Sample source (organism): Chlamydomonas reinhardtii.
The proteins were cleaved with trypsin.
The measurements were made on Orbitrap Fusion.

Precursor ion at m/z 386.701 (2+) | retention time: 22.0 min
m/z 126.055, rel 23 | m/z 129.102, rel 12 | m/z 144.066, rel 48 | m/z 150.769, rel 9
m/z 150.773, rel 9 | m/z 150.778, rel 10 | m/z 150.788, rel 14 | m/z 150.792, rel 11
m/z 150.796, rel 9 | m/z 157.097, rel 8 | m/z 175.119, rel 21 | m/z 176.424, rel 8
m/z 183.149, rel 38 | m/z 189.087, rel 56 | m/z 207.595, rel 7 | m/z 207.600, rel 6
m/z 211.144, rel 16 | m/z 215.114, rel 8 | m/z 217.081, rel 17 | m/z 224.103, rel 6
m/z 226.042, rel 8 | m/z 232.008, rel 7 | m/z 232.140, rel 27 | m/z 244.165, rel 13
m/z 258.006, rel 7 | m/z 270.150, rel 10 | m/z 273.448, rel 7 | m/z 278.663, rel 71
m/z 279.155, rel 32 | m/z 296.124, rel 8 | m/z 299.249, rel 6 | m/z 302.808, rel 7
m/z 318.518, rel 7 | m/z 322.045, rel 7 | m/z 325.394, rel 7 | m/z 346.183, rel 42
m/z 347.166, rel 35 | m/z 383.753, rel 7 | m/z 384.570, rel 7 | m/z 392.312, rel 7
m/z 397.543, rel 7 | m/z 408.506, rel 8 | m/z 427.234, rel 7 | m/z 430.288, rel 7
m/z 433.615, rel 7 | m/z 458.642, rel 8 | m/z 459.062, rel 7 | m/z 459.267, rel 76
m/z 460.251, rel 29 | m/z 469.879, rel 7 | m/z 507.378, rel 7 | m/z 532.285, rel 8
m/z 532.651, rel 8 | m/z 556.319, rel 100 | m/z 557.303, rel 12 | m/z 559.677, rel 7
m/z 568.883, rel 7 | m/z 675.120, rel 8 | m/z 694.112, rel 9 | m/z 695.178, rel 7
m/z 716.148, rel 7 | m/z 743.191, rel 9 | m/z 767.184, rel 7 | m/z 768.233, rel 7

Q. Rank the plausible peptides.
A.
1) DTPLNGR	99%

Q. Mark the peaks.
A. 175.12 y(1) | 183.15 internal PL-CO | 189.09 a(2) | 211.14 internal PL | 215.11 y(2)-NH3 | 217.08 b(2) | 232.14 y(2) | 270.15 y(5)-NH3^2+ | 278.66 y(5)^2+ | 296.12 b(3)-H2O | 346.18 y(3) | 459.27 y(4) | 556.32 y(5)

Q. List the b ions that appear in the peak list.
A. b2.

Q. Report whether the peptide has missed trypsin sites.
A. There are none.